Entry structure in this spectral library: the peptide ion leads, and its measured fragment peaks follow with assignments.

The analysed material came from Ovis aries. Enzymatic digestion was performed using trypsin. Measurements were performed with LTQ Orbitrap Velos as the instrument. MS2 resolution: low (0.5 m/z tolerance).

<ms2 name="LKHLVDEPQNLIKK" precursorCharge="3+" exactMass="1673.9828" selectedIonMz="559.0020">
<masses>175.2 197.1 224.2 225.2 226.2 231.2 232.1 242.1 243.2 251.1 257.3 275.2 289.2 332.3 361.2 379.4 388.3 407.3 421.0 465.2 475.5 476.4 478.8 479.5 485.5 492.5 497.5 501.3 517.4 524.5 529.5 530.6 531.4 564.4 566.5 580.5 591.5 592.5 594.4 595.4 615.5 616.6 630.7 634.5 644.6 649.2 678.4 693.5 695.7 701.4 706.5 707.5 708.7 717.7 718.5 743.6 835.5 836.6 840.7 841.7 909.5 969.8 1183.8 1184.8</masses>
<heights>4 8 5 4 4 14 4 24 4 15 5 8 9 5 6 5 4 4 27 8 4 20 11 4 9 6 5 8 4 5 4 5 4 4 4 4 8 13 8 4 16 3 6 5 7 22 4 4 4 4 15 8 10 100 19 4 13 6 14 5 5 4 6 3</heights>
<ion>"" "" "b2-18" "" "" "" "" "b2" "" "y4(2+)" "y2-18" "y2" "" "" "b3-18" "b3" "y3" "" "y7(2+)" "" "" "y8-18(2+)" "y12(3+)" "" "y8(2+)" "b4" "" "y4" "" "" "" "" "" "" "" "" "b5" "y10(2+)" "" "" "y5" "y5 M+1" "" "" "b11(2+)" "y11(2+)" "" "" "" "" "b6" "b6 M+1" "y12-18(2+)" "y12(2+)" "" "y6" "b7" "b7 M+1" "y7" "y7 M+1" "" "y8" "y10" "y10 M+1"</ion>
</ms2>
P(correct): 99%

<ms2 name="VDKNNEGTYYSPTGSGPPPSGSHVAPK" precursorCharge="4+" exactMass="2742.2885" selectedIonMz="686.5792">
<masses>244.2 303.3 394.8 407.3 414.3 479.4 487.4 491.7 497.3 537.5 546.4 557.4 565.7 566.5 569.0 570.5 571.5 573.6 578.2 580.5 619.5 621.7 627.6 628.6 636.6 638.1 639.1 643.3 644.3 645.5 650.6 651.5 652.4 655.4 656.5 728.2 729.5 734.0 737.2 738.0 771.7 780.6 782.6 789.5 810.5 816.6 827.4 828.3 841.5 852.8 861.8 862.6 879.6 880.7 881.7 882.6 896.5 917.6 976.6 1021.3 1022.6 1032.7 1271.7 1272.8</masses>
<heights>9 12 9 12 9 12 20 30 11 21 18 10 10 12 11 10 11 9 9 59 10 9 21 20 11 23 11 9 8 9 13 9 9 10 21 24 17 9 100 10 13 43 15 15 9 18 10 9 8 13 23 11 22 13 8 11 19 10 19 19 9 9 26 8</heights>
<ion>"y2" "" "" "" "y4" "" "" "y16(3+)" "" "y11(2+)" "" "" "" "" "" "" "b5" "" "" "" "" "" "" "" "b11(2+)" "y14(2+)" "" "" "" "" "" "" "" "" "" "" "" "" "y16(2+)" "" "" "y17(2+)" "y8" "" "" "" "" "" "b8-17" "" "" "" "y9" "y9 M+1" "" "" "" "" "y10" "" "y21(2+)" "" "b11" "b11 M+1"</ion>
</ms2>
P(correct): 99%

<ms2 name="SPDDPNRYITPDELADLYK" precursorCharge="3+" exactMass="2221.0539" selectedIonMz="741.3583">
<masses>328.3 390.3 415.2 423.3 447.3 448.4 473.5 515.7 516.5 529.9 531.2 532.5 538.2 560.4 561.4 562.3 566.5 571.5 580.5 581.3 582.8 609.4 623.4 624.4 633.7 641.3 650.6 664.5 691.3 701.6 707.7 710.3 711.4 715.7 746.6 782.6 831.1 832.3 851.5 852.7 870.1 876.8 888.5 893.6 894.6 895.6 904.7 905.7 907.6 916.6 929.7 945.3 960.9 966.6 1019.8 1023.7 1058.6 1059.6 1063.6 1064.7 1159.6 1160.7 1164.6 1165.7</masses>
<heights>7 6 17 6 10 8 6 14 8 12 6 42 8 9 10 9 9 11 14 9 12 11 6 6 7 7 12 10 7 7 8 13 8 6 7 8 12 8 11 10 6 8 7 14 14 10 35 6 7 6 6 11 7 13 10 7 19 7 100 36 24 16 30 12</heights>
<ion>"" "" "b4" "y3" "" "" "" "" "" "b9(2+)" "" "y9(2+)" "y4" "" "" "" "" "" "b10(2+)" "" "y10(2+)" "y5" "" "" "" "" "" "" "" "" "" "" "" "" "" "" "" "" "y7" "" "" "" "" "" "" "" "y15(2+)" "" "" "" "" "" "" "y8" "y17(2+)" "" "b9" "b9 M+1" "y9" "y9 M+1" "b10" "b10 M+1" "y10" "y10 M+1"</ion>
</ms2>
P(correct): 99%

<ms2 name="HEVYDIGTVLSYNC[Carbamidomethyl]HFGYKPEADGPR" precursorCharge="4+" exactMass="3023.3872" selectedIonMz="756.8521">
<masses>329.3 330.2 348.2 449.5 458.5 484.6 499.1 515.5 597.0 607.8 626.3 635.8 644.3 645.4 647.8 651.4 655.2 656.4 658.1 671.2 685.6 687.6 690.6 693.7 696.3 712.4 721.5 726.8 729.1 730.0 776.6 789.2 814.5 815.4 816.2 824.7 844.6 870.4 897.5 898.5 899.7 906.3 907.5 915.5 916.6 917.6 920.6 941.3 942.5 949.7 950.6 957.7 996.7 997.8 1006.3 1007.1 1007.8 1014.6 1015.7 1046.9 1055.8 1078.6 1079.9 1270.7</masses>
<heights>62 12 10 13 10 8 19 13 10 16 9 8 46 14 9 10 10 12 10 14 10 10 8 23 10 13 12 9 14 9 9 10 29 10 9 29 9 9 63 22 16 59 14 32 13 9 14 12 11 100 45 12 20 16 85 28 9 30 13 8 11 8 13 9</heights>
<ion>"y3" "" "b3-18" "" "b8(2+)" "" "" "y5" "" "" "b5-18 or y6-18" "" "y6 or b5" "" "" "" "" "" "" "" "" "y12(2+)" "" "" "" "" "" "" "" "" "" "" "b7" "b7 M+1" "" "y14(2+)" "" "" "b8-18" "b8-18 M+1" "" "y15(2+)" "" "b8" "b8 M+1" "" "" "" "" "y16(2+)" "" "" "" "" "y17(2+)" "" "" "b9" "b9 M+1" "" "y18(2+)" "b18(2+)" "" ""</ion>
</ms2>
P(correct): 99%